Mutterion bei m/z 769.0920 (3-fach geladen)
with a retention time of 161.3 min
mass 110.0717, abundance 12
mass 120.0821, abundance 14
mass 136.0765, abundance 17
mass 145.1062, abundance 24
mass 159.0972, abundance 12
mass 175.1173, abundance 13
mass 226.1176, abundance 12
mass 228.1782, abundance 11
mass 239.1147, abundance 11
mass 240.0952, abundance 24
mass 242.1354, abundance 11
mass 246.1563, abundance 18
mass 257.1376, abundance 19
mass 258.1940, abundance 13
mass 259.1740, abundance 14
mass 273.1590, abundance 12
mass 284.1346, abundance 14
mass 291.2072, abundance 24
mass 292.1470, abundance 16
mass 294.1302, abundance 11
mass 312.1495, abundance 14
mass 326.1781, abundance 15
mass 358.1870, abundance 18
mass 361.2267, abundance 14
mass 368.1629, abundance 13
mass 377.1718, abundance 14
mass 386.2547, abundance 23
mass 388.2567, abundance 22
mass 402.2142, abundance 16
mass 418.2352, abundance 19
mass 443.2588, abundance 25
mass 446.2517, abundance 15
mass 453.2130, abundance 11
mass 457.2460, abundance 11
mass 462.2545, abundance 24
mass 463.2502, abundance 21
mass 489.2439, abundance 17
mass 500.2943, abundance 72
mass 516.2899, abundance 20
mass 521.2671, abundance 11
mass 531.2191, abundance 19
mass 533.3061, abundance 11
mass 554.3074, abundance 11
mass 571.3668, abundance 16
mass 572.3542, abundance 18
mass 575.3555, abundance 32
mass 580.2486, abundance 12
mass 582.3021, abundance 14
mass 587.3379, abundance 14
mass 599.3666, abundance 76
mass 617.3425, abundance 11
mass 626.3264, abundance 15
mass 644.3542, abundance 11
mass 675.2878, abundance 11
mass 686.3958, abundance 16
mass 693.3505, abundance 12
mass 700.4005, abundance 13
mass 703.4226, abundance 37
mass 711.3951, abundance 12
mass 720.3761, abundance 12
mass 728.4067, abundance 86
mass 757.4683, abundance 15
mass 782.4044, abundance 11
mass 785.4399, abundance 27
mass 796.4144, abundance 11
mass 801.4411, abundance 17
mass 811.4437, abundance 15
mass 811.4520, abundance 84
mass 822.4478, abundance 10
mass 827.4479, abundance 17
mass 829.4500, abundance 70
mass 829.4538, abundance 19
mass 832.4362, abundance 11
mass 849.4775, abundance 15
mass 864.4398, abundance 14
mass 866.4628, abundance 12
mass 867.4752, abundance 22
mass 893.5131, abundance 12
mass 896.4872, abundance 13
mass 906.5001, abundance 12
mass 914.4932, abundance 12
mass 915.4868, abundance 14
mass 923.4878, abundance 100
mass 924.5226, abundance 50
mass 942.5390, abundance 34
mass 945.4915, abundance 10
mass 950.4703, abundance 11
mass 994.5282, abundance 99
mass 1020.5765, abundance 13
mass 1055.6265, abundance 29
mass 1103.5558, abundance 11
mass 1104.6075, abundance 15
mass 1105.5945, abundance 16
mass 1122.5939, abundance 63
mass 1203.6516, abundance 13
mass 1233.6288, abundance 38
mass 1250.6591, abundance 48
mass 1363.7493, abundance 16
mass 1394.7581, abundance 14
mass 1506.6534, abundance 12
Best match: [iTRAQ4plex]-LQGGVETLLQQAGYQLTSVR [99%]
Modified residues: an iTRAQ 4-plex tag on the N-terminus
Elemental formula: C98[13C]3H169N28[15N]O32
Monoisotopic mass: 2304.2559 Da
Error: -0.8 ppm
Share of listed intensity explained: 43%
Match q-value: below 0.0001
Source protein: Glycolate oxidase iron-sulfur subunit (DN052_07870, A0A2W1K3K7)
Residues: 319-338
Precursor neutral mass: 2304.254 Da
Order taken from the database: L16-V19
What each peak is: 175.1173 y1, 575.3555 y5, 703.4226 y6, 866.4628 y7, 923.4878 y8, 462.2545 y8(2+), 994.5282 y9, 1122.5939 y10, 1250.6591 y11, 1363.7493 y12, 258.1940 b1, 386.2547 b2, 500.2943 b4, 599.3666 b5, 728.4067 b6, 829.4538 b7, 942.5390 b8, 1055.6265 b9, 686.3958 y6-17, 1233.6288 y11-17, 811.4437 b7-18, 924.5226 b8-18, 571.3668 a5, 136.0765 Imm-Y

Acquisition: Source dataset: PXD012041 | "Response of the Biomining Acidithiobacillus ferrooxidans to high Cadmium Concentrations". Sample: Acidithiobacillus ferrooxidans ATCC 53993. The proteins were cleaved with trypsin. Analysis was carried out on TripleTOF 5600.